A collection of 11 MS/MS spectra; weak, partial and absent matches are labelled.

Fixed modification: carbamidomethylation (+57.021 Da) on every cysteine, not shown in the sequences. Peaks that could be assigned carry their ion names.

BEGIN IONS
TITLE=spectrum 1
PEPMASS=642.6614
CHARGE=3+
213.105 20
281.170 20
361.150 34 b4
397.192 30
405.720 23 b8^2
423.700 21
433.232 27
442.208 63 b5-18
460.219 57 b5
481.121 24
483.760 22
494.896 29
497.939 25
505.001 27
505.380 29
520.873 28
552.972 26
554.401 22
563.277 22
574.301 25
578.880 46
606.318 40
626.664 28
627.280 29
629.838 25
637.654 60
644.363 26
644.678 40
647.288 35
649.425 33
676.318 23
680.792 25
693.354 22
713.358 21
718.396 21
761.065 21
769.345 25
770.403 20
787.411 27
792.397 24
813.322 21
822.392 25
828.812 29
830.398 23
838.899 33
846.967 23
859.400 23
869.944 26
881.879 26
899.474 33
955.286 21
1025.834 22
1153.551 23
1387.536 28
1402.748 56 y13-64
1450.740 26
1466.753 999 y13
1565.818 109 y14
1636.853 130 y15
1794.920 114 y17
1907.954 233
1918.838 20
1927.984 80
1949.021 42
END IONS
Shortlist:
1. MGTAVPRPPQDM[+15.9949]GQLGVR: 0.90
Matched intensity: 48%

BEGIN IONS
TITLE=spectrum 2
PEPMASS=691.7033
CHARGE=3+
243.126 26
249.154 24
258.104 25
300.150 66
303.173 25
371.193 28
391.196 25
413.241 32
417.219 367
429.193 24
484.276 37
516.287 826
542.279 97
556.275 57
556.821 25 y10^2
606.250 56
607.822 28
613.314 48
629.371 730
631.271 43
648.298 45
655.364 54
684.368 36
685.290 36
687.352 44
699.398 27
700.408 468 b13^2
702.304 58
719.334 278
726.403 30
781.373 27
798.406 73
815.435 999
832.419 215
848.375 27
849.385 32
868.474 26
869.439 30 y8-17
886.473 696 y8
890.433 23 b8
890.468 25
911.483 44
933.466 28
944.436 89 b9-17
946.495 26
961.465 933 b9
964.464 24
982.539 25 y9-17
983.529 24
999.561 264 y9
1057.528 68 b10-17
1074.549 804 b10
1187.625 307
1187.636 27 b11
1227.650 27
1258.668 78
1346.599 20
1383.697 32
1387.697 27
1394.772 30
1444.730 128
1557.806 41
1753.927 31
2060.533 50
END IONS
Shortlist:
1. KAQTAQDFAIIVLEDGTPR: 0.90
Matched intensity: 39%

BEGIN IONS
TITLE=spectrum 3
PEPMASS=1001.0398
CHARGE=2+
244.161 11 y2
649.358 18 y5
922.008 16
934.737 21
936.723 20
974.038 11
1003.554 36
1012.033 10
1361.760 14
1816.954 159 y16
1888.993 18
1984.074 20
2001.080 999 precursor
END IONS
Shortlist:
1. IAPASQIDSAWIVYNKPK: 0.60

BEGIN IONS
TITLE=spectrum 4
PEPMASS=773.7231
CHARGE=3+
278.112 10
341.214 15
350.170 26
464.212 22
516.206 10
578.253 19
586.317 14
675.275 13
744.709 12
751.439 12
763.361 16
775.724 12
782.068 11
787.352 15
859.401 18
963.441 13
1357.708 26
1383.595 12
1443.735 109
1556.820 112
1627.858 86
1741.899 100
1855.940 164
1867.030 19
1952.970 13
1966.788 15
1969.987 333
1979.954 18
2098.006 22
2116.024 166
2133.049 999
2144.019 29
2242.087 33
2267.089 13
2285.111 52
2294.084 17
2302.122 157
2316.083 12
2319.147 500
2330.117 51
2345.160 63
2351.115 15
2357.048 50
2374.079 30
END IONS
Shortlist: no confident match

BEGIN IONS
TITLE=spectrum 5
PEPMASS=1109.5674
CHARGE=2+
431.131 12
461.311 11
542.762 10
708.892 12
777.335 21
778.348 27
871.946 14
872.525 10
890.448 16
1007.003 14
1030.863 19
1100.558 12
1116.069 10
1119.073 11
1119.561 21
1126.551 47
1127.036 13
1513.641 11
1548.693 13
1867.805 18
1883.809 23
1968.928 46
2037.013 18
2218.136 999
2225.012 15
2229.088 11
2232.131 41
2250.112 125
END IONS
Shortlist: none found

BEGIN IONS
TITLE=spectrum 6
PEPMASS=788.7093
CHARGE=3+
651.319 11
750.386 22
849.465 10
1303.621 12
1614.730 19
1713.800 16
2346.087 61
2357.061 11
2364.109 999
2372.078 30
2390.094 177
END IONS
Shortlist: unassigned

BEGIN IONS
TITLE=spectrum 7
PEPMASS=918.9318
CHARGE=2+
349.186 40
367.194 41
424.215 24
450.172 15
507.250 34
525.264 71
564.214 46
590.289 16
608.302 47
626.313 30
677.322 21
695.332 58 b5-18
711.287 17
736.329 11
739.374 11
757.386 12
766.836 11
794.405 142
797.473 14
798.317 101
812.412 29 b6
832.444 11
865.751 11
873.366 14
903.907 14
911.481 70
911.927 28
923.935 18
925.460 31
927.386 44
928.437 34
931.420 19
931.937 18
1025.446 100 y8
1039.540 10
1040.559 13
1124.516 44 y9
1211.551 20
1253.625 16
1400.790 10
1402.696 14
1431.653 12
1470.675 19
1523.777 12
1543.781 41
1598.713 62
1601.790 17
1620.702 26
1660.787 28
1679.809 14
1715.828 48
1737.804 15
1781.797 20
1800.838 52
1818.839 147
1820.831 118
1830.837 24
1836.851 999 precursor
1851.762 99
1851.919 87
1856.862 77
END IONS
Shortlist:
1. YSYLWVDDLQEFMK: 0.30

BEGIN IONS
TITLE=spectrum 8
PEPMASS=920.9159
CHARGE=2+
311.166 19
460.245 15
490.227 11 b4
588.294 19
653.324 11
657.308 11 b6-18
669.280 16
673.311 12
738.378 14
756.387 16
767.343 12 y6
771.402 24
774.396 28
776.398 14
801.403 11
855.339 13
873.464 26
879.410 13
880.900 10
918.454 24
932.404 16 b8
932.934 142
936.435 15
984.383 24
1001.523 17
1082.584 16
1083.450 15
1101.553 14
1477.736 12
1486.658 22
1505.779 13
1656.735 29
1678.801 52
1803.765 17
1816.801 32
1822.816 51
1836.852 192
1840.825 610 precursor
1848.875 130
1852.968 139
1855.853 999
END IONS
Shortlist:
1. QDVFQGQEAAVM[+15.9949]MDQK: 0.30
2. QDVFQGQEAAVMM[+15.9949]DQK: 0.30

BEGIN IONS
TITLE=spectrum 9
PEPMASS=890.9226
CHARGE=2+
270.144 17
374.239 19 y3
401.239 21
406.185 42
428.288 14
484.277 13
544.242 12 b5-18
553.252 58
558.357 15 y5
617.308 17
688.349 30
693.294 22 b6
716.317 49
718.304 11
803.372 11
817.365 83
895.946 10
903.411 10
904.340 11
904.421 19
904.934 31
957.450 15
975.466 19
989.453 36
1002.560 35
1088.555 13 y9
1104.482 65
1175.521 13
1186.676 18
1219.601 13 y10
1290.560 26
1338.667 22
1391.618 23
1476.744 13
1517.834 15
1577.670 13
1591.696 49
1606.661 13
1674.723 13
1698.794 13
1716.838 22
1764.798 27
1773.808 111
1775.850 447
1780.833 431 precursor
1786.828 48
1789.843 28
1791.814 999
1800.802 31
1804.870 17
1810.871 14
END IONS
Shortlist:
1. M[+15.9949]IDSVMNCQQLANLK: 0.90
Matched intensity: 17%

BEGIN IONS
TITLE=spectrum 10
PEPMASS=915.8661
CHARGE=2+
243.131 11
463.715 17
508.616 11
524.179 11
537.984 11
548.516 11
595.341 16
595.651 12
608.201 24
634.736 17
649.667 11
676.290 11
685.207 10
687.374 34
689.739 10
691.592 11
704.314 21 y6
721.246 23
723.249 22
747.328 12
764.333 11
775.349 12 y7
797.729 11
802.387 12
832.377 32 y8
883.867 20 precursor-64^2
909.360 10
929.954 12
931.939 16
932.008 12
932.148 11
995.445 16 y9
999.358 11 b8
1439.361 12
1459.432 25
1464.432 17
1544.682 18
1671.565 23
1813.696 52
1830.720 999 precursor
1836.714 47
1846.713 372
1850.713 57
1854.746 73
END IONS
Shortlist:
1. MMDSQENYGANM[+15.9949]GPNR: 0.90
Matched intensity: 51%

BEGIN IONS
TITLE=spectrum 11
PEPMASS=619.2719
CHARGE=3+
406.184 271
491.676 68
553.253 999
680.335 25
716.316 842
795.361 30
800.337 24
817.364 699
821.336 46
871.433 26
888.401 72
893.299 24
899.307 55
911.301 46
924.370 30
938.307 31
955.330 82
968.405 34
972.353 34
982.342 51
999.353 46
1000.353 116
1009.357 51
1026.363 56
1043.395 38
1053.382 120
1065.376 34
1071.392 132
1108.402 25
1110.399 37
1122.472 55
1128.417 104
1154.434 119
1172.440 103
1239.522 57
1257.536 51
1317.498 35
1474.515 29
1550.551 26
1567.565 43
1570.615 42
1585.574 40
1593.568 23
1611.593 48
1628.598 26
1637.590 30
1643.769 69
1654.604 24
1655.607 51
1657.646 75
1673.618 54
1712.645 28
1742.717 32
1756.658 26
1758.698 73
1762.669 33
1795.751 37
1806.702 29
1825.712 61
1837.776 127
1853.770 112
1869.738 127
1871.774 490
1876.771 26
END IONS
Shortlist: no peptide assigned

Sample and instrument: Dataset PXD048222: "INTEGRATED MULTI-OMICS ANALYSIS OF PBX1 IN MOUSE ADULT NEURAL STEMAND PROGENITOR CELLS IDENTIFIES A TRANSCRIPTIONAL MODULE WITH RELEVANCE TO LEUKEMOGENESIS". Biological source: Mus musculus. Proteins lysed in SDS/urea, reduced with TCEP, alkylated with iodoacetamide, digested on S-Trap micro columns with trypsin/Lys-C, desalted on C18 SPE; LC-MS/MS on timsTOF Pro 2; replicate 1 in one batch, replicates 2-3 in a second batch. Enzymatic digestion was performed using trypsin. Data acquired on timsTOF Pro 2. Fragment peaks have been charge-reduced to 1+ wherever their charge could be determined.